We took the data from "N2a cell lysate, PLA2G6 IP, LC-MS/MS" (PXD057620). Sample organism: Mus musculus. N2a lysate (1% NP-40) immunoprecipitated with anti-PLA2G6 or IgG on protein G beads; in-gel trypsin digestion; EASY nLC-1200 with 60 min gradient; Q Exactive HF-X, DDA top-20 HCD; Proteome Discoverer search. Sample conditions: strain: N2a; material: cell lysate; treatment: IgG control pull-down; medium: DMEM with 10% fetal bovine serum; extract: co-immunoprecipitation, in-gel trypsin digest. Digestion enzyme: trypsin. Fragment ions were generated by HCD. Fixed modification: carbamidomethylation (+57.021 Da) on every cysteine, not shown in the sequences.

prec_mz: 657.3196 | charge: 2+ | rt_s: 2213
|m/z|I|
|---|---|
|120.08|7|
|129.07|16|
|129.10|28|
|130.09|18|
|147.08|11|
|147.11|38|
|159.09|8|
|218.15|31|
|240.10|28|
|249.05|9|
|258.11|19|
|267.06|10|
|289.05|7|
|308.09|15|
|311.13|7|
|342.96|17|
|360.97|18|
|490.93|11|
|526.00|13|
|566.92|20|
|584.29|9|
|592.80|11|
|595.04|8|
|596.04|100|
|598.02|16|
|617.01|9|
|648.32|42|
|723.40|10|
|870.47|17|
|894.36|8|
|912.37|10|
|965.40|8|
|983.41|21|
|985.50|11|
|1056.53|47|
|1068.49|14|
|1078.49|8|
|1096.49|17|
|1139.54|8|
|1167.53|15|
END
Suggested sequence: EQADFAVEALAK with a sodium ion in place of a proton (+21.982 Da); the site is not settled [highly likely, 90%]
From protein: Myosin-10 (Myh10, Q61879)
Position in protein: 415-426
Taxon: Mus musculus
Observed mass: 1312.625 Da
Peak annotations: F immonium at 120.08, y1-H2O at 129.10, y1-NH3 at 130.09, y1 at 147.11, y2 at 218.15, b2-H2O at 240.10, b2 at 258.11, b3-H2O at 311.13, y11-NH3++ at 584.29, y11++ at 592.80, parent-H2O++ at 648.32, y7 at 723.40, y8 at 870.47, b8-H2O at 894.36, b8 at 912.37, b9-H2O at 965.40, b9 at 983.41, y9 at 985.50, y10 at 1056.53, a10 at 1068.49, b10-H2O at 1078.49, b10 at 1096.49, a11 at 1139.54, b11 at 1167.53